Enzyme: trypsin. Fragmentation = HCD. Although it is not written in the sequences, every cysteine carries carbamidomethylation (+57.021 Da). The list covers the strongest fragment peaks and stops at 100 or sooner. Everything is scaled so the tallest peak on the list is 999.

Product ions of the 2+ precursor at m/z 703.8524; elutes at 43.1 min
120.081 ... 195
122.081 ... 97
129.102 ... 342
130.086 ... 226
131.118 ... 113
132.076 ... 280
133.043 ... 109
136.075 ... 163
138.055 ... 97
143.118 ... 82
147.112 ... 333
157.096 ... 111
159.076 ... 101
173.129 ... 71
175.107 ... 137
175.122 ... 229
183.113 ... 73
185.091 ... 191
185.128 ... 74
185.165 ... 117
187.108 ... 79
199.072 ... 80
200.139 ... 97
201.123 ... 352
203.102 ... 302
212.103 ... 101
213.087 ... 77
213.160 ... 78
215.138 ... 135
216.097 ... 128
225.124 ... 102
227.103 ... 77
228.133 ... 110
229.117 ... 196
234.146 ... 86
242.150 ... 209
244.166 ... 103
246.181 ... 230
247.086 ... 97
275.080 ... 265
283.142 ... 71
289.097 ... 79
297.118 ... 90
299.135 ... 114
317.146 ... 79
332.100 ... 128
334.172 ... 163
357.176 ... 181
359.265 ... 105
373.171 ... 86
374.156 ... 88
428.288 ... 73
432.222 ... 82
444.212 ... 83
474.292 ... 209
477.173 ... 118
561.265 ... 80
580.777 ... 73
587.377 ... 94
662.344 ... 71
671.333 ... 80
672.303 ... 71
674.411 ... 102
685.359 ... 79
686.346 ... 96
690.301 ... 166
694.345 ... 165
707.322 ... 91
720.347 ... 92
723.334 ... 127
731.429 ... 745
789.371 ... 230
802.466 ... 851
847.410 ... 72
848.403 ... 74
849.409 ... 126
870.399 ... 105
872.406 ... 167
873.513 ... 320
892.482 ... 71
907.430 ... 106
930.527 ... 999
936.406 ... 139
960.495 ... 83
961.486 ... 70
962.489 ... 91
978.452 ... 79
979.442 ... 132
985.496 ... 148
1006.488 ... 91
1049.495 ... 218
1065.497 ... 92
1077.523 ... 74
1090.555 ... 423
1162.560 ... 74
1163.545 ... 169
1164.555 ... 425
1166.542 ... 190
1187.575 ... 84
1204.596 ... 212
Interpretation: TTNCGAAGSIDIVK
Assignment confidence: 0.99
Not ruled out: none found
Elemental formula: C57H99N17O22S
Mass error: +2.2 ppm
Matched intensity: 41%
Cleavages seen: 11 of 13
Precursor neutral mass: 1405.690 Da
Stretches of unproven order: G5-A6
Ion assignments: 129.102: y1-H2O; 130.086: y1-NH3; 133.043: Imm-C(cam); 147.112: y1; 175.107: a2; 185.091: b2-H2O; 203.102: b2; 216.097: internal AGS; 246.181: y2; 289.097: internal CGA; 299.135: b3-H2O; 317.146: b3; 332.100: internal NCG; 359.265: y3; 373.171: internal GSID; 474.292: y4; 477.173: b4; 587.377: y5; 674.411: y6; 731.429: y7; 802.466: y8; 930.527: y10; 1090.555: y11; 1187.575: y12-NH3; 1204.596: y12